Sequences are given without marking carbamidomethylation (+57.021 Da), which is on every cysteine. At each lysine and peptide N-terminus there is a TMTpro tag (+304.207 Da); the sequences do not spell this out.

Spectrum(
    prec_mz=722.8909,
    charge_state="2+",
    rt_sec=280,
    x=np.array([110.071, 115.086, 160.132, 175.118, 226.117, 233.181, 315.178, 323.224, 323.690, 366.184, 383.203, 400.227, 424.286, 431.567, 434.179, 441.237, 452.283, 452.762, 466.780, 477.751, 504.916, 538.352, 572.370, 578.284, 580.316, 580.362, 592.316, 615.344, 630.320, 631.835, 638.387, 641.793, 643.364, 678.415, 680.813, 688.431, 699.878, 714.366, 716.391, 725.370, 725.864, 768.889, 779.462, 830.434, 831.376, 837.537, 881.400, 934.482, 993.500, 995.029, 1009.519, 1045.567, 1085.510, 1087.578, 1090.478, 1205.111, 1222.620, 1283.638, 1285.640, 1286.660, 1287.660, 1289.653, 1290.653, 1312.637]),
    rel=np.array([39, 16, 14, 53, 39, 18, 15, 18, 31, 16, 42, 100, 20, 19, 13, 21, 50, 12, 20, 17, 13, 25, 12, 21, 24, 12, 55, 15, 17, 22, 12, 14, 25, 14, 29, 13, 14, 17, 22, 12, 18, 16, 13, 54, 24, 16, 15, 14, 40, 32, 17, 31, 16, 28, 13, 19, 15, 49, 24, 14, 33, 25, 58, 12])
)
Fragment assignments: 175.118 y1; 383.203 y3-17; 400.227 y3; 424.286 a1; 452.283 b1; 615.344 b2; 630.320 y5; 714.366 p-17^2+; 716.391 b3; 830.434 y7; 993.500 y8; 1045.567 b6
Best hit: FYTVTEPQR
Estimated confidence: 99%
Elemental formula: C60[13C]7H102N14[15N]2O19
Calculated monoisotopic mass: 1443.7683 Da
Mass error: -0.7 ppm
Share of listed intensity explained: 30%
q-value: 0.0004
Protein's organism: Homo sapiens
Residues whose order the peaks leave open: T5-E6, P7-Q8

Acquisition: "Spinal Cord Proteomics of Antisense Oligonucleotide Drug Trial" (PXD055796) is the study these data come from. The sample analysed here came from Homo sapiens. Conditions of this sample: run type: fraction series; material: spinal cord tissue; extract: high-pH reversed-phase peptide fraction; fraction: 86. The proteins were cleaved with trypsin. Fragmentation: HCD; instrument: Orbitrap Astral.